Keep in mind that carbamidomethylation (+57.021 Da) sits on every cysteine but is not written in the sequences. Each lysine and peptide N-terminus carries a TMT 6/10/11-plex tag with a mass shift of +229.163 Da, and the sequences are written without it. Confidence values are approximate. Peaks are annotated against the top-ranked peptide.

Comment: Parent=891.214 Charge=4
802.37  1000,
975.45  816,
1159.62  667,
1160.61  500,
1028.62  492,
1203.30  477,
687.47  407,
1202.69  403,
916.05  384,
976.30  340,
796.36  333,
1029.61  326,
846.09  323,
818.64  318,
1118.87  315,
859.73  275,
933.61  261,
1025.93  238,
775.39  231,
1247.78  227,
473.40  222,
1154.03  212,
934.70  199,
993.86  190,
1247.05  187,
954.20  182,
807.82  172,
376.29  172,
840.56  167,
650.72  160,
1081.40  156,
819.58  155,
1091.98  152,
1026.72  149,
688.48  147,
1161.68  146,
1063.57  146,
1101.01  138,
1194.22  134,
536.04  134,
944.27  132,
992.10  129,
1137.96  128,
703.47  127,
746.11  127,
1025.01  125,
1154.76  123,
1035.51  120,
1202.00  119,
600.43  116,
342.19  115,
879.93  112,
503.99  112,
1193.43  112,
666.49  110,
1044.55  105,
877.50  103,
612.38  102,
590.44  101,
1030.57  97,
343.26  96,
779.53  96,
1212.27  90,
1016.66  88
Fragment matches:
y1+	376.29
y2-H2O+	473.40
y3+	590.44
b3+	600.43
b4+	687.47
b4+ isotope	688.48
y4+	703.47
y18+++	746.11
y5+	818.64
y5+ isotope	819.58
b16++	975.45
b7+	1028.62
b7+ isotope	1029.61
y19++	1154.03
b8+	1159.62
b8+ isotope	1160.61
Best hit: LQESPEDMPAGQ(deam)TPHTVILFAHNDLVDK [possible] or LQESPEDMPAGQTPHTVILFAHN(deam)DLVDK [unlikely]
The peaks do not settle the modification site.
Observed mass: 3560.827 Da

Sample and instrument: Derived from Homo sapiens. Sample conditions: run type: fraction series; strain: Jurkat; material: cells; health: T-cell acute lymphoblastic leukemia cell line; time: 4 hours; tmt channels: vehicle (DMSO) x3, ALV1 1 µM, ALV2 1 µM; fraction: 11. Protein cleavage by trypsin. Spectra from Orbitrap Fusion Lumos, fragmentation method CID. Low-resolution MS/MS; allow 0.5 m/z on fragment masses.